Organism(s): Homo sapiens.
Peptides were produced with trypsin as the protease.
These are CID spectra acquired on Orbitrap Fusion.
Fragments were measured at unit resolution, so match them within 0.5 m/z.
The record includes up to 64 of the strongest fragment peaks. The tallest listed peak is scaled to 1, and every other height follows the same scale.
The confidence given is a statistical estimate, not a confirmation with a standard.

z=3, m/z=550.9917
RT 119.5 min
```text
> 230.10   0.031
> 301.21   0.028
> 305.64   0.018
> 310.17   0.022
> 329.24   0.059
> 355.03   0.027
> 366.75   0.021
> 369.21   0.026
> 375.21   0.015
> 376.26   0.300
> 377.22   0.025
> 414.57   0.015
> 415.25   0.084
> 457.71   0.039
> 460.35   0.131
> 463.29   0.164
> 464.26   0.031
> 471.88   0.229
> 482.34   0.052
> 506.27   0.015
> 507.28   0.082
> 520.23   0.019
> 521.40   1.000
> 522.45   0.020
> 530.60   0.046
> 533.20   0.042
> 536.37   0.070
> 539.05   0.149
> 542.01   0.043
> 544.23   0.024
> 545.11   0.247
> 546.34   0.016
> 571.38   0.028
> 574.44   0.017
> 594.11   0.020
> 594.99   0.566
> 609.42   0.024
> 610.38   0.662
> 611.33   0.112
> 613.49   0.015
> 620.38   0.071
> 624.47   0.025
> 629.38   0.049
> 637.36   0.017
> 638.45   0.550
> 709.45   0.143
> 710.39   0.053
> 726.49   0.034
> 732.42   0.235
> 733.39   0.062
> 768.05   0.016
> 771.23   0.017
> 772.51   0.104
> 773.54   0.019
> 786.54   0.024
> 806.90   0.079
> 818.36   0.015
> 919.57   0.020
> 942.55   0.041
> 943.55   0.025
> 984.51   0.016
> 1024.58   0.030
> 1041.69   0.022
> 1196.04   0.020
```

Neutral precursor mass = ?
Computed: 1649.953 Da. Method: (m/z − 1.00728) × 3.

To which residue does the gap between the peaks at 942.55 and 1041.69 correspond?
With a residue mass of 99.07, valine (V) matches the gap of 99.14.

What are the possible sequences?
1. [+229.1629]-ATMAQPLVFSK[+229.1629] (firm)

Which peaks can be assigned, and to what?
376.26 = y1, 463.29 = y2, 610.38 = y3, 709.45 = y4, 919.57 = y6, 460.35 = y6²⁺, 301.21 = b1, 533.20 = b3, 732.42 = b5, 366.75 = b5²⁺, 415.25 = b6²⁺, 942.55 = b7, 471.88 = b7²⁺, 1041.69 = b8, 521.40 = b8²⁺, 594.99 = b9²⁺, 638.45 = b10²⁺, 1024.58 = b8-NH3, 629.38 = b10-H2O²⁺, 545.11 = precursor-H2O³⁺, 377.22 = y1+i, 464.26 = y2+i, 611.33 = y3+i, 710.39 = y4+i, 733.39 = b5+i, 943.55 = b7+i

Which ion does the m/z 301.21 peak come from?
What appears at m/z 301.21 is b1, namely the first residue (A), charge 1+.